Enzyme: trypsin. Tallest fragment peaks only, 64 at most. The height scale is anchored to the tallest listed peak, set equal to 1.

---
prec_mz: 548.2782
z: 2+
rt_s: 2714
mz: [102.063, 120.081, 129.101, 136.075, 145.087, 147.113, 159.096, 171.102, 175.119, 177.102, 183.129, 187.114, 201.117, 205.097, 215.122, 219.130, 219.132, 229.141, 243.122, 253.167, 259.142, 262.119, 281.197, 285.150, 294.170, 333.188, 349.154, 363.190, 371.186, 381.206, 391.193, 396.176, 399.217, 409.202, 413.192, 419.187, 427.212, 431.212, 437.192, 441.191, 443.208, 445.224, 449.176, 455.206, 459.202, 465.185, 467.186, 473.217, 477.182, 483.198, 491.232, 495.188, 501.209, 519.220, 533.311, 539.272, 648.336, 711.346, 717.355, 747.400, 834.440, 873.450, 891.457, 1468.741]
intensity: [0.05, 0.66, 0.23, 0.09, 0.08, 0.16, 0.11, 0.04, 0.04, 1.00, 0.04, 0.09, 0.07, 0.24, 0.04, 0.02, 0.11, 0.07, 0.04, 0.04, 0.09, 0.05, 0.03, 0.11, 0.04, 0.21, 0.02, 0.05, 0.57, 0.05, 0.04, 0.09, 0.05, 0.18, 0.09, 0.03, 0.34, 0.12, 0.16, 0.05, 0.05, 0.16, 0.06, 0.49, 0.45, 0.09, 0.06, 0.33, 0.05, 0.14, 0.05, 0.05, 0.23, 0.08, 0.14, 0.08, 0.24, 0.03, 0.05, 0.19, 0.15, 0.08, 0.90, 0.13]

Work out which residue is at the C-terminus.
K (lysine).

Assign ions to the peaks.
y(1) (147.113); y(2) (333.188); y(4) (533.311); y(5) (648.336); y(6) (747.400); y(7) (834.440); y(8) (891.457); b(2) (205.097); b(3) (262.119); b(4) (349.154); y(1)-H2O (129.101); y(7)-NH3^2 (409.202); y(8)-H2O (873.450); a(2) (177.102); p-H2O^2 (539.272); immonium F (120.081)

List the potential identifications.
{"GFGSVDSLWK": 0.99}

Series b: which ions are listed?
b2, b3 and b4.

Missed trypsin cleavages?
Count: 0.

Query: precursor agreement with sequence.
The theoretical value, m/z 548.2771, yields a relative error of +2.0 ppm.

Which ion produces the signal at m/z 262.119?
mz=262.119; ion=b(3); description=the first 3 residues (GFG), charge 1+